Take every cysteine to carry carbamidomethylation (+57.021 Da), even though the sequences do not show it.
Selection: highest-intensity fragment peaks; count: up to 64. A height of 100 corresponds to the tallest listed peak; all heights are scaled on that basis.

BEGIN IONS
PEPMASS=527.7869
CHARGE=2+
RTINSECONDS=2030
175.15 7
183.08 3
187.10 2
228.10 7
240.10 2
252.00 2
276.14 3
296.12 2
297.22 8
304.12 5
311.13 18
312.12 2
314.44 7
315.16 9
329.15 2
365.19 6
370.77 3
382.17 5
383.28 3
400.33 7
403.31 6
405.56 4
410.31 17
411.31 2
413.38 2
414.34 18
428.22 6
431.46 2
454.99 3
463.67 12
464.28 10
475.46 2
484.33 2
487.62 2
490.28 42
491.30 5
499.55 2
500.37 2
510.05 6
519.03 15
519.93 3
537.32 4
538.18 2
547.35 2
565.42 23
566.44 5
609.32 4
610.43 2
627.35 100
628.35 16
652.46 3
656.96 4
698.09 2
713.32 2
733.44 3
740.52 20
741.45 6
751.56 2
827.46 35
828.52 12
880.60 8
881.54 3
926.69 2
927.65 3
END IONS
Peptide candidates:
- GAVSIHSVER: 99%
Mods: none; Formula: C44H75N15O15; Precursor error: +2.4 ppm; Matched intensity: 79%; Cleavages seen: 8 of 9; Peptide ends: one end was not made by the enzyme
Matched peaks: y_1 at 175.15, b_3 at 228.10, b_4-H2O at 297.22, y_2 at 304.12, b_4 at 315.16, y_6²⁺ at 370.77, a_5 at 400.33, y_3 at 403.31, b_5-H2O at 410.31, b_5-H2O 13C at 411.31, y_7²⁺ at 414.34, b_5 at 428.22, y_8²⁺ at 463.67, y_4 at 490.28, y_4 13C at 491.30, parent-H2O²⁺ at 519.03, a_6 at 537.32, b_6-H2O at 547.35, b_6 at 565.42, b_6 13C at 566.44, y_5-H2O at 609.32, y_5 at 627.35, y_5 13C at 628.35, b_7 at 652.46, b_8-H2O at 733.44, y_6 at 740.52, y_6 13C at 741.45, b_8 at 751.56, y_7 at 827.46, y_7 13C at 828.52, b_9 at 880.60, b_9 13C at 881.54

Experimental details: Sample species: Cutibacterium granulosum DSM 20700. Digestion: trypsin. Instrument and fragmentation method: Orbitrap Fusion Lumos, CID. Fragment masses are of low resolution, good to about 0.5 m/z.